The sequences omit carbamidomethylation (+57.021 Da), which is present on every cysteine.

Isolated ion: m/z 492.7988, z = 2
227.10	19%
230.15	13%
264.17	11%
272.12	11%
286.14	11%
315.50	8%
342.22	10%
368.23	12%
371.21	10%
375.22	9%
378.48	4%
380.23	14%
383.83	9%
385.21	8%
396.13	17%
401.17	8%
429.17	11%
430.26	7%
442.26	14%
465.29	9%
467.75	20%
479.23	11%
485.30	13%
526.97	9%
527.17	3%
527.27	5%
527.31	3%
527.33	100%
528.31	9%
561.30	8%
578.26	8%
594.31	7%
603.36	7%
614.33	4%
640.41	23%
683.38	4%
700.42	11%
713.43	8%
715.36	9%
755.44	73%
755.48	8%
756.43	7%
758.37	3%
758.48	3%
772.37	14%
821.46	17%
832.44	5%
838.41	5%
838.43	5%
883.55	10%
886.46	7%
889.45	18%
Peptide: TKDLPAIAR, strong, 90%
Elemental formula: C43H77N13O13; Intensity explained: 39%; Cleavages seen: 4 of 8; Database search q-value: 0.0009; Source protein: Bifunctional protein FolD (folD, Q578R0); Organism: Brucella abortus; Precursor neutral mass: 983.583 Da
Fragment matches:
230.15: b2
264.17: y5(2+)
342.22: y3-NH3
442.26: y8(2+)
527.33: y5
640.41: y6
755.44: y7
883.55: y8

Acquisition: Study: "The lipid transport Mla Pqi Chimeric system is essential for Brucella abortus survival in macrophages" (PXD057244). Derived from Brucella abortus. Sample details: material: cell lysate; extract: Strep-tag affinity pull-down of MpcA (MagStrep XT beads). The protease used was trypsin. Data were collected on timsTOF Pro.